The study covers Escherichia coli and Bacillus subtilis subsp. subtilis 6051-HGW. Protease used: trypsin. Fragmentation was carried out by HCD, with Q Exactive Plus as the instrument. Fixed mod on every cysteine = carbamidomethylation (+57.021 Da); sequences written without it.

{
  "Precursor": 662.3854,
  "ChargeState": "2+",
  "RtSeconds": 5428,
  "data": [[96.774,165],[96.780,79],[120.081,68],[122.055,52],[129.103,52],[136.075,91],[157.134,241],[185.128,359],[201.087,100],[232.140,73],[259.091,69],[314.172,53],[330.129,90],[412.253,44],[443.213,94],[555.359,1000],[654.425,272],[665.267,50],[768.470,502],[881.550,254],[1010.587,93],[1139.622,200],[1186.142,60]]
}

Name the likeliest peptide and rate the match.
- LAEELNVPLLGR | confident

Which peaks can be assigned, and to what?
a2 = 157.13, b2 = 185.13, AE internal = 201.09, y2 = 232.14, EE internal = 259.09, b3 = 314.17, AEE internal = 330.13, b4 = 443.21, y5 = 555.36, y6 = 654.43, y7 = 768.47, y8 = 881.55, y9 = 1010.59, y10 = 1139.62

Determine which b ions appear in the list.
b2, b3 and b4.

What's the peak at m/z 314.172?
At m/z 314.172 the ion is b3, which denotes the first 3 residues (LAE), charge 1+.

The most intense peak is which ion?
Assignment for m/z 555.359: y5, i.e. the last 5 residues (PLLGR), charge 1+.